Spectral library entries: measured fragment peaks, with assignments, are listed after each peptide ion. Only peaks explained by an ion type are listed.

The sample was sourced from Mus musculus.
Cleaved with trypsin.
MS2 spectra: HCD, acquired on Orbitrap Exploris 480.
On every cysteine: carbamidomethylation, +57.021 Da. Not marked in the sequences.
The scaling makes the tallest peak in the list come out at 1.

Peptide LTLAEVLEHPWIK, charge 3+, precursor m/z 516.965
<pre>
110.071 | 0.117 (immonium H)
129.102 | 0.162 (y1-H2O)
130.086 | 0.132 (y1-NH3)
147.113 | 0.288 (y1)
157.134 | 0.179 (int. LA-CO)
173.093 | 0.071 (int. AE-CO)
185.129 | 0.280 (int. LA)
187.144 | 1.000 (a2)
197.129 | 0.325 (b2-H2O)
201.088 | 0.179 (int. AE)
215.139 | 0.568 (b2)
229.119 | 0.061 (int. EV)
260.197 | 0.069 (y2)
286.176 | 0.059 (int. TLA)
300.156 | 0.097 (int. AEV)
310.212 | 0.096 (b3-H2O)
314.172 | 0.251 (int. LAE)
511.295 | 0.205 (y8²⁺)
543.331 | 0.516 (y4)
566.807 | 0.121 (y9-H2O²⁺)
575.822 | 0.142 (y9²⁺)
611.336 | 0.436 (y10²⁺)
667.878 | 0.221 (y11²⁺)
680.389 | 0.158 (y5)
718.401 | 0.169 (y12²⁺)
809.432 | 0.313 (y6)
922.508 | 0.494 (y7)
1021.595 | 0.269 (y8)
1150.633 | 0.219 (y9)
1221.668 | 0.204 (y10)
</pre>
Estimated confidence: secure